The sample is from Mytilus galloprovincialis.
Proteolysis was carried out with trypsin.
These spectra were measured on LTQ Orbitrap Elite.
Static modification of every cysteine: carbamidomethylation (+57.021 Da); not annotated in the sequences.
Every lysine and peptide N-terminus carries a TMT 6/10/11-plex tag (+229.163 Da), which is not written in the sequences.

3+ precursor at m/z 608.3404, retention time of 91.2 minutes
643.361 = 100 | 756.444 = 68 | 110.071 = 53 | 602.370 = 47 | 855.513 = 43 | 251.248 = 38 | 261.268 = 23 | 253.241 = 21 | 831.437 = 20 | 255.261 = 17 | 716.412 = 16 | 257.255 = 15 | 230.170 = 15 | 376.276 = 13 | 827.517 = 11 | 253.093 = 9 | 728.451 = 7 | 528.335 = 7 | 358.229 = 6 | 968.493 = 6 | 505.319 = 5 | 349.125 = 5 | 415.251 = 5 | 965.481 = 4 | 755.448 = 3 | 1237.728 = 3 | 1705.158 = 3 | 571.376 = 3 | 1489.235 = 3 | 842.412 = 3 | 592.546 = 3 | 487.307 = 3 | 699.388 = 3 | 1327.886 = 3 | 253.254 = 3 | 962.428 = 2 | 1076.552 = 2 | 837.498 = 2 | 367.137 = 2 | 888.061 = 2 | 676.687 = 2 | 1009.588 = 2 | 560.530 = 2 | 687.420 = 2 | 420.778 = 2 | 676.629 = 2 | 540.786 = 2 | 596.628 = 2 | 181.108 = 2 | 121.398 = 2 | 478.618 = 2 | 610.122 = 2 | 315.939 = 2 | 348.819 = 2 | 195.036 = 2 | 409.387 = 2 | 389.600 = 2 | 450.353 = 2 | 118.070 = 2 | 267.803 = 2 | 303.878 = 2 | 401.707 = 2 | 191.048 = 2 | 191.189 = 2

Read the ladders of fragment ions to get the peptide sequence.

The 3+ precursor ion, m/z 608.3404, has neutral mass 1821.999 Da.

Series: y; read from: C-terminus; start: water plus a proton (19.018):
y1 376.276: +357.258 = K(+229.16)
y2 505.319: +129.043 = E
y3 602.370: +97.051 = P
y4 716.412: +114.042 = N
y5 831.437: +115.025 = D
y6 968.493: +137.056 = H
The gap from the last y ion to the whole peptide (MH+) is 854.51, which corresponds to a gap (residues unknown)

b-ion series, N-terminus onward, starting at 1.007 (a proton):
b1 358.229: +357.222 = Q with the terminal +229.16
b2 415.251: +57.022 = G
b3 528.335: +113.084 = L/I
b4 643.361: +115.026 = D
b5 756.444: +113.083 = L/I
b6 855.513: +99.069 = V

matched_peptide = QGIDLVHDNPEK; calculated_mass = 1821.999 Da. Note that the steps do not separate L from I.

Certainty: firm
Peak identities:
643.361  b4
756.444  b5
110.071  Imm-H
602.370  y3
855.513  b6
831.437  y5
716.412  y4
230.170  intact tag
376.276  y1
827.517  a6
253.093  internal HD
728.451  a5
528.335  b3
358.229  b1
968.493  y6
505.319  y2
415.251  b2
487.307  y2-H2O
699.388  y4-NH3
837.498  b6-H2O
367.137  internal HDN